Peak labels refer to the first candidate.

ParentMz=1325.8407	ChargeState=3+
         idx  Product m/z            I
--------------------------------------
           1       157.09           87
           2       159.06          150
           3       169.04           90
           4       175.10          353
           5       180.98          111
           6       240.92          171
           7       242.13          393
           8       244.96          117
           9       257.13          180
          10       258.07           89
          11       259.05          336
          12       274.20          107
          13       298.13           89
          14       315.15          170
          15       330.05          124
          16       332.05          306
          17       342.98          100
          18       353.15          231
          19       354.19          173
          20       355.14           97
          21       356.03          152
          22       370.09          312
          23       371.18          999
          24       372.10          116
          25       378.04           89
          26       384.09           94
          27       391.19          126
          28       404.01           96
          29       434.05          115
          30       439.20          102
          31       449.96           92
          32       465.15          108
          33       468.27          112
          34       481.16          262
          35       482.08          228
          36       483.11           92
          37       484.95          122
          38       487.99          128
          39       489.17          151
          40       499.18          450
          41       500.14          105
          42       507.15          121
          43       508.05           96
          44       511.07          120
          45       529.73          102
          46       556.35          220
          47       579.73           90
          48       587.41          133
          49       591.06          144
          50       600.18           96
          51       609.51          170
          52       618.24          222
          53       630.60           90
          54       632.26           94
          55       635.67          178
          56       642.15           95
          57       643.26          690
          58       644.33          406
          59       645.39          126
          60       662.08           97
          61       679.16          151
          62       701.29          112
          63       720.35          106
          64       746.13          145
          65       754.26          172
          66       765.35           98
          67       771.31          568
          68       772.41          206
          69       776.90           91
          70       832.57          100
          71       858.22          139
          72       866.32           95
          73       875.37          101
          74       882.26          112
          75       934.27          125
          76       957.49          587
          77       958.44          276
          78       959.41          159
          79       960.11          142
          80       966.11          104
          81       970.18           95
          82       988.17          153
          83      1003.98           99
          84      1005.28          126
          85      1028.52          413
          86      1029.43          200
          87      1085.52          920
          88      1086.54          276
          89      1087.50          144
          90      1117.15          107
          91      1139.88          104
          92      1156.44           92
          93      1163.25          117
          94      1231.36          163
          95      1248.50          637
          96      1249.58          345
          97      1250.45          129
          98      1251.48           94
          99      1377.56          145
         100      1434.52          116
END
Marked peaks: 157.09 [y1-H2O]; 159.06 [immonium W]; 175.10 [y1]; 242.13 [b2]; 257.13 [y2-NH3]; 259.05 [b4 2+]; 274.20 [y2]; 353.15 [b3-NH3 or y3-H2O]; 370.09 [b3]; 371.18 [y3]; 372.10 [y3 isotope]; 499.18 [y4]; 500.14 [y4 isotope]; 632.26 [b5]; 643.26 [y6]; 771.31 [y7]; 772.41 [y7 isotope]; 957.49 [y8]; 958.44 [y8 isotope]; 1005.28 [b8]; 1028.52 [y9]; 1029.43 [y9 isotope]; 1085.52 [y10]; 1086.54 [y10 isotope]; 1248.50 [y11]; 1249.58 [y11 isotope]; 1377.56 [y12]; 1434.52 [y13]
Top candidate: IQQFDDEEEEEEEGQGS(+79.97)AES(+79.97)DGEYGAWQGSQPVR
Estimated probability: 0.99
Formula: C158H229N43O74P2 | Theoretical neutral mass: 3974.4953 Da | Error: +1.2 ppm | Matched intensity: 50% | Cleavages seen: 17 of 33 | Protein: Serine/threonine-protein phosphatase 6 regulatory subunit 1 (Ppp6r1, Q7TSI3) | Protein positions: 617-650 | Measured neutral mass: 3974.500 Da

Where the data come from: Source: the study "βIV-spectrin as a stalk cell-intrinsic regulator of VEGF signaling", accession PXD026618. Taxonomy: Mus musculus. Instrument: Orbitrap Fusion Lumos. Fragment masses are of low resolution, good to about 0.5 m/z.